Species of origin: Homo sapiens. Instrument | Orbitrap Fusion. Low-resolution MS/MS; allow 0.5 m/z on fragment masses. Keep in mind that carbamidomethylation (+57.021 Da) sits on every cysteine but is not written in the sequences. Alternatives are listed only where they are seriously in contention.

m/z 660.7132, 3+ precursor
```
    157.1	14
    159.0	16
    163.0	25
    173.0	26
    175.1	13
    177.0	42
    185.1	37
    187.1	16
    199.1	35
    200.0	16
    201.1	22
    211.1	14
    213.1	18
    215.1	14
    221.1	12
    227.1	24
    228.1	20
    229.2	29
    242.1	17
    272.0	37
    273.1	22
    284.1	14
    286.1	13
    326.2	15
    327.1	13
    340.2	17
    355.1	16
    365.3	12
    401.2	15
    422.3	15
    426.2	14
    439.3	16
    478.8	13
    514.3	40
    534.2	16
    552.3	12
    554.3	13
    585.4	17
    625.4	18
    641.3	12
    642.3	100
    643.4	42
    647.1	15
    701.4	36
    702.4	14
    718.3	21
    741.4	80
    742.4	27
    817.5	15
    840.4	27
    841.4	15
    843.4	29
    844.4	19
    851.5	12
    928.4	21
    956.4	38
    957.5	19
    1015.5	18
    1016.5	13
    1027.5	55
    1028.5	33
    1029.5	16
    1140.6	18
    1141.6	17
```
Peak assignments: 185.1: y1; 201.1: y3^2; 272.0: y2; 401.2: y3; 514.3: y4; 585.4: y5; 642.3: y6; 643.4: y6+i; 741.4: y7; 742.4: y7+i; 840.4: y8; 841.4: y8+i; 843.4: b7; 844.4: b7+i; 956.4: b8; 957.5: b8+i; 1027.5: b9; 1028.5: b9+i; 1140.6: b10
Best match: VPIPCYLIALVVGALESR(+10.01) 0.98
Chemical formula: C85[13C]6H152N18[15N]4O24S
Intensity explained: 46%
Protein match: Leukotriene A-4 hydrolase (LTA4H, P09960)
Protein positions: 196-213
Precursor neutral mass: 1979.118 Da